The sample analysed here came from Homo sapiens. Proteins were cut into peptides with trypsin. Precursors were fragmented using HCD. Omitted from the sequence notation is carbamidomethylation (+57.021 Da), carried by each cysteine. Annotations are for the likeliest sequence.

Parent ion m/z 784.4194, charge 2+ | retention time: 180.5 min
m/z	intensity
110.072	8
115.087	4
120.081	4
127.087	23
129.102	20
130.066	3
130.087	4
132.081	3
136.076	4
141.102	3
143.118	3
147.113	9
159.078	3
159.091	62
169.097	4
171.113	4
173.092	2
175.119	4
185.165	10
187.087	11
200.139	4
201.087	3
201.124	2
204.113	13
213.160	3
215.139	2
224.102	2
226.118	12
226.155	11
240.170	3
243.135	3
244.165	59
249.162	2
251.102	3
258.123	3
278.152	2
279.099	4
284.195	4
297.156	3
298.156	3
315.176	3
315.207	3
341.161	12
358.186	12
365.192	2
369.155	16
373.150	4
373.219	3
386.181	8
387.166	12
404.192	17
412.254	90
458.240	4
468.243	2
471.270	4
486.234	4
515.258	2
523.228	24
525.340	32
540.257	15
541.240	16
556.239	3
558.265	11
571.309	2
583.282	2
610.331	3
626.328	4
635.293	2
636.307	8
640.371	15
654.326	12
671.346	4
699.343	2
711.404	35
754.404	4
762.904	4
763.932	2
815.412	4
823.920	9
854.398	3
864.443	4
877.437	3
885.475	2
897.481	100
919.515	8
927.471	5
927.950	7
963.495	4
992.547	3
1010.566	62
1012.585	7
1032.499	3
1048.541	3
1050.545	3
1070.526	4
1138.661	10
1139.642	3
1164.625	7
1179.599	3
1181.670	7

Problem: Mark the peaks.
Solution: 129.10 y1-H2O, 130.09 y1-NH3, 141.10 int PA-CO, 147.11 y1, 159.09 W immonium, 169.10 int PA, 173.09 a2, 201.09 b2, 226.16 y2-H2O, 244.17 y2, 258.12 int AW, 315.21 y3, 358.19 int WK(+43.01), 369.16 b3-H2O, 373.15 int WAD, 387.17 b3, 412.25 y4, 471.27 int WK(+43.01)I, 486.23 int IWAD, 525.34 y5, 540.26 b4-H2O, 541.24 b4-NH3, 558.27 b4, 640.37 y6, 654.33 b5-NH3, 671.35 b5, 711.40 y7, 897.48 y8, 992.55 y9-H2O, 1010.57 y9, 1164.63 y10-NH3, 1181.67 y10

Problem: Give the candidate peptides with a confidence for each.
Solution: EAWK(+43.01)IWADIPAPK (high)

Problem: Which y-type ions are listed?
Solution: y1, y2, y3, y4, y5, y6, y7, y8, y9 and y10.

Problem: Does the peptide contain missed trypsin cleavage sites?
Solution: Missed cleavages: none.